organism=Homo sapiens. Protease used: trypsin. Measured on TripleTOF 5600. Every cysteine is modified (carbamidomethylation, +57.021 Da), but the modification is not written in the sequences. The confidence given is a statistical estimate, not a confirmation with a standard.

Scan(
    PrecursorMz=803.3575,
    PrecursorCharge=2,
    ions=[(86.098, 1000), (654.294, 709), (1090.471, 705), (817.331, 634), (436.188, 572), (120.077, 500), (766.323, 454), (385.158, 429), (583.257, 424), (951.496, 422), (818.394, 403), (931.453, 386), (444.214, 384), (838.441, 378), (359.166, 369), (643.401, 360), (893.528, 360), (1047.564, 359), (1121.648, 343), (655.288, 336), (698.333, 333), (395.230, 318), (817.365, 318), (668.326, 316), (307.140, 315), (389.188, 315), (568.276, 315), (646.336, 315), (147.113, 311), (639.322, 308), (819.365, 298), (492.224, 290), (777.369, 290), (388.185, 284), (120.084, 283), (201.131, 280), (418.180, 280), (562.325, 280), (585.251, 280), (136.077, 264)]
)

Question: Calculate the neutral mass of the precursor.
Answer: Neutral mass = 2 × (m/z − 1.00728) = 1604.700 Da.

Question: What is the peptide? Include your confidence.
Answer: [Gln->pyro-Glu]-QYIQCLYAFECK (prob. 0.99)

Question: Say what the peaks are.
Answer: 147.113 -> y1, 307.140 -> y2, 436.188 -> y3, 583.257 -> y4, 654.294 -> y5, 817.365 -> y6, 1090.471 -> y8, 388.185 -> b3, 418.180 -> y3-H2O, 86.098 -> Imm-L/I, 136.077 -> Imm-Y

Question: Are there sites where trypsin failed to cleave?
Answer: There are none.

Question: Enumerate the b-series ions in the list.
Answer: b3.

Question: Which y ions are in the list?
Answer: y1, y2, y3, y4, y5, y6 and y8.

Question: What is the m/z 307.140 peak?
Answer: The annotation at m/z 307.140 is y2, which stands for the last 2 residues (CK), charge 1+.